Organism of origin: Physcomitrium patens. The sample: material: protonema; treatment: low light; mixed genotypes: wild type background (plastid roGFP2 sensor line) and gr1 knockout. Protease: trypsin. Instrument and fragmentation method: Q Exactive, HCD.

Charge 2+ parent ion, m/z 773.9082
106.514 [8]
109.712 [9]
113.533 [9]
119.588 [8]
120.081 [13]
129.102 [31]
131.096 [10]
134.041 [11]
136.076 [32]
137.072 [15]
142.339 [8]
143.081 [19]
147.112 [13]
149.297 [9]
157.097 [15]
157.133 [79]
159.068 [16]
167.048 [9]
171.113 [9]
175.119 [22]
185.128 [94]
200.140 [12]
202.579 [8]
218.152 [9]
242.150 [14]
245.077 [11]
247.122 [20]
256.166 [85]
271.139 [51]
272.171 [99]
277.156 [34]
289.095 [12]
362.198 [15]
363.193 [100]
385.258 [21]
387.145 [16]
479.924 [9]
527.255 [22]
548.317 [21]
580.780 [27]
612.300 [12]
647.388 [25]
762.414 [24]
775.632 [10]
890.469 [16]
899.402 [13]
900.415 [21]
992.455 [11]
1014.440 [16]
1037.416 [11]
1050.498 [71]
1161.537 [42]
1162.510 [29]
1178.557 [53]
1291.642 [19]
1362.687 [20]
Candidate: AIALQC(+57.02)QDVYIPR
Certainty: 99%
Not ruled out: none close
Calculated monoisotopic mass: 1545.7973 Da
Precursor error: +2.9 ppm
Explained intensity: 59%
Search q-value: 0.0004
Residues the ladder does not order: A1-I2
Labelled peaks: immonium Y at 136.076 | a2 at 157.133 | y1 at 175.119 | b2 at 185.128 | int. LQ at 242.150 | b3 at 256.166 | y2 at 272.171 | int. YI at 277.156 | int. QC(+57.02) at 289.095 | y3 at 385.258 | y4 at 548.317 | y9-H2O++ at 580.780 | y5 at 647.388 | y6 at 762.414 | y7 at 890.469 | b8 at 900.415 | y8 at 1050.498 | y9-NH3 at 1161.537 | y9 at 1178.557 | y10 at 1291.642 | y11 at 1362.687